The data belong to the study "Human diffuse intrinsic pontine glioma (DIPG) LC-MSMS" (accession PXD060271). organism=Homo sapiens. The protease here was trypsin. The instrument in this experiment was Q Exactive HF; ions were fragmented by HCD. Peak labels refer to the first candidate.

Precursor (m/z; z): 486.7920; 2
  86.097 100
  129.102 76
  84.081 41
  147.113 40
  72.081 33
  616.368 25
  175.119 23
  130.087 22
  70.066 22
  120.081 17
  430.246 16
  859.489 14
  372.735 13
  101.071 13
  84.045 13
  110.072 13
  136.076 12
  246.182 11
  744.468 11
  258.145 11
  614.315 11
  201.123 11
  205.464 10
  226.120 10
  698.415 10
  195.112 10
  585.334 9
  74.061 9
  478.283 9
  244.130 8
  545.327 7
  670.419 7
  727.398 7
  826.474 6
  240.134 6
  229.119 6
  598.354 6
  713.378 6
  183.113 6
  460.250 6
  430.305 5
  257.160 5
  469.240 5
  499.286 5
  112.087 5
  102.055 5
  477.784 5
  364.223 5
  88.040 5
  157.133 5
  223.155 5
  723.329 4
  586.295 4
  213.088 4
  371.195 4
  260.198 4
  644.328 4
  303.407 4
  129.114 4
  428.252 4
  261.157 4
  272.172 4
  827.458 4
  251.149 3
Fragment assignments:
ion	m/z
y1	147.113
y2	246.182
y4	430.305
y5	545.327
y6	616.368
y7	744.468
y7^2	372.735
y8	859.489
y8^2	430.246
b2	229.119
b4	428.252
b6	614.315
b7	727.398
b8	826.474
y1-H2O	129.102
y1-NH3	130.087
y6-H2O	598.354
y7-NH3^2	364.223
a2	201.123
p-H2O^2	477.784
p-NH3^2	478.283
int(DK)	244.130
int(ADAI)	371.195
immonium V	72.081
immonium K-NH3	84.081
immonium L/I	86.097
immonium D	88.040
Best hit: IDKADAIVK (99%)
Chemical formula: C43H77N11O14; Bonds covered: 8 of 8; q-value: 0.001; Species: Homo sapiens; Peptide ends: one end was not made by the enzyme; Order not fixed by the main ion series: none